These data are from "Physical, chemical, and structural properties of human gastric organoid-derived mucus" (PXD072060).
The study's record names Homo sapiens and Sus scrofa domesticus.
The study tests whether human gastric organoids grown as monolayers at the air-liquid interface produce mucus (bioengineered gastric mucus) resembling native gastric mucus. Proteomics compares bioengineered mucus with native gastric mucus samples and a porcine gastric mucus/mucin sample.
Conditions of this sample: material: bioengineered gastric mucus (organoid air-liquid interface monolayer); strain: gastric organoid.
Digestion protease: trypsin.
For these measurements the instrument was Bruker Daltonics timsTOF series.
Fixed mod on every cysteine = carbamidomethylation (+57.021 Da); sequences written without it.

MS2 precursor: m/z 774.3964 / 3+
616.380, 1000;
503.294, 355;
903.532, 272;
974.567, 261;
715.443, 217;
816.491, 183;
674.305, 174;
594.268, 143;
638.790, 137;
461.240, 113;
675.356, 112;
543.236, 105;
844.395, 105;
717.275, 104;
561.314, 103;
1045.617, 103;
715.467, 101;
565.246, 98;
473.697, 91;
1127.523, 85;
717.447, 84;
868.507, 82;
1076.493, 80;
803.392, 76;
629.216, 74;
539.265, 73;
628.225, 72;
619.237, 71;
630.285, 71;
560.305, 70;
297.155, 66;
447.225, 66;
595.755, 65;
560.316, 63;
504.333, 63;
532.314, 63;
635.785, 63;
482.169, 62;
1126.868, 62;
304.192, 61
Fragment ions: 616.380 = y6, 503.294 = y5, 903.532 = y9, 974.567 = y10, 715.443 = y7, 816.491 = y8, 461.240 = b4, 1045.617 = y11, 1076.493 = b10, 803.392 = b7, 560.305 = b5, 532.314 = a5
Proposed peptide: AFLEVNEEGSEAAASTVISIAGR
Probability: 0.99
Monoisotopic mass: 2320.1547 Da; Precursor error: +5.5 ppm; Matched intensity: 53%; Backbone bonds with an ion: 11 of 22; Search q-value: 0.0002; Organism: Bos taurus